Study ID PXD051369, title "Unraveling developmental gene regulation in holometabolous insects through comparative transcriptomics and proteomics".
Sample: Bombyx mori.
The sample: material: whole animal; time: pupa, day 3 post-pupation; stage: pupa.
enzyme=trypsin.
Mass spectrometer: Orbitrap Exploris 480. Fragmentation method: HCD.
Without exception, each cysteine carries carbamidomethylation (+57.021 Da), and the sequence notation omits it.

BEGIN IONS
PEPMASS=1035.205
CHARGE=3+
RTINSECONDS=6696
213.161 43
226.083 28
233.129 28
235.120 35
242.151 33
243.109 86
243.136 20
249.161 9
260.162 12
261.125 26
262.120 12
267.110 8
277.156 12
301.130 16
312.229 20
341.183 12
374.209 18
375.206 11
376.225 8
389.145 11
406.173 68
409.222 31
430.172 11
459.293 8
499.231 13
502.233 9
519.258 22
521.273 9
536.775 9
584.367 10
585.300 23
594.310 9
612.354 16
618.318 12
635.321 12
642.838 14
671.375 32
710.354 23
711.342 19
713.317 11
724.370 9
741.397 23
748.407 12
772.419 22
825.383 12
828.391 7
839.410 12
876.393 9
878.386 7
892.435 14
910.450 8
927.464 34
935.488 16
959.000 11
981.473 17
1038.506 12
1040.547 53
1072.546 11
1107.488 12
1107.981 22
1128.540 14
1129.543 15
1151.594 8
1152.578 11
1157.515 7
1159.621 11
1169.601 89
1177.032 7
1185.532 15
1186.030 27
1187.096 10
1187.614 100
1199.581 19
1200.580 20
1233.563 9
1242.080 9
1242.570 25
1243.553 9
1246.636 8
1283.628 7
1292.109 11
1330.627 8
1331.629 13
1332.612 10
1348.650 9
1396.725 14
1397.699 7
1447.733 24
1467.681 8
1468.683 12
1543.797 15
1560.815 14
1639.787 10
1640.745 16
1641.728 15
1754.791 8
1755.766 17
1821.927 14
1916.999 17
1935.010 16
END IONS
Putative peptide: VLVYHEGELFPYLFNIPHYTPDKAQL
Assignment confidence: almost certain, 99%
Competing matches: none in contention
Modifications: none
Theoretical neutral mass: 3102.5855 Da
Cleavages seen: 19 of 25
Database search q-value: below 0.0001
Peak assignments: b10+ at 1187.614, y10+ at 1169.601, b9+ at 1040.547, b2+ at 213.161, b8+ at 927.464, y2-H2O+ at 242.151, y6+ at 671.375, b12+ at 1447.733, y10++ at 585.300, b6+ at 741.397, y7+ at 772.419, y2-NH3+ at 243.136, b3+ at 312.229, internal PYL at 374.209, y16+ at 1916.999, b5+ at 612.354, y8+ at 935.488, b16+ at 1935.010, y13+ at 1543.797, b15+ at 1821.927, b13+ at 1560.815, y12+ at 1396.725, b11++ at 642.838, internal PHYT at 499.231, internal PYLFNI at 748.407, y2+ at 260.162, internal PDK at 341.183, internal PYLFN at 635.321, a10+ at 1159.621, y16++ at 959.000, y9+ at 1072.546, internal YHE at 430.172, y10-NH3+ at 1152.578, internal LFN at 375.206, y9++ at 536.775, b10++ at 594.310, b12++ at 724.370, internal LVY at 376.225, y21++ at 1246.636, y4+ at 459.293, y10-H2O+ at 1151.594